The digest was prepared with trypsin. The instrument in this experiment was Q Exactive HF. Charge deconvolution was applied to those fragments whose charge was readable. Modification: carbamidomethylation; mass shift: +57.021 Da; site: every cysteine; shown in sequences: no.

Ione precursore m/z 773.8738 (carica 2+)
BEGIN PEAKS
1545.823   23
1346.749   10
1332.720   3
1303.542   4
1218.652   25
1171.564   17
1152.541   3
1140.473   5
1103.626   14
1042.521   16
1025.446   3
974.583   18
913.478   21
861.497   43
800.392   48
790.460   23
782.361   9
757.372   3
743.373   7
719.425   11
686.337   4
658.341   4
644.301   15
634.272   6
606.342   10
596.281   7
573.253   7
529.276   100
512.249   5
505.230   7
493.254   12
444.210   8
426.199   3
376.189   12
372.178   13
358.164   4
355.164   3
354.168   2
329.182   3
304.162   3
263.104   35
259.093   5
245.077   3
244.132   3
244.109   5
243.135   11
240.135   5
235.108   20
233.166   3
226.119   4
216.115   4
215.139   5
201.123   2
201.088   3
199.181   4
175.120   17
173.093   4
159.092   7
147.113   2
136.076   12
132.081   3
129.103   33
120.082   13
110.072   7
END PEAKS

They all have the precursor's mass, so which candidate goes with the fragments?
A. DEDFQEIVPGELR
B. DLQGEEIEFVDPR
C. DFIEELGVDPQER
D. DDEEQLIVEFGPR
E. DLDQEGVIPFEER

Choose C, DFIEELGVDPQER. Ion matches (b and y): 2 for A, 1 for B, 13 for C, 1 for D and 2 for E.

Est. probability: 99%
Peaks accounted for: 175.120 (y1), 304.162 (y2), 529.276 (y4), 644.301 (y5), 743.373 (y6), 800.392 (y7), 913.478 (y8), 1042.521 (y9), 1171.564 (y10), 263.104 (b2), 376.189 (b3), 505.230 (b4), 634.272 (b5), 512.249 (y4-17), 235.108 (a2), 215.139 (internal IE-28), 226.119 (internal PQ), 243.135 (internal IE), 259.093 (internal EE), 354.168 (internal IEE-18), 355.164 (internal PQE), 372.178 (internal IEE), 120.082 (immonium F)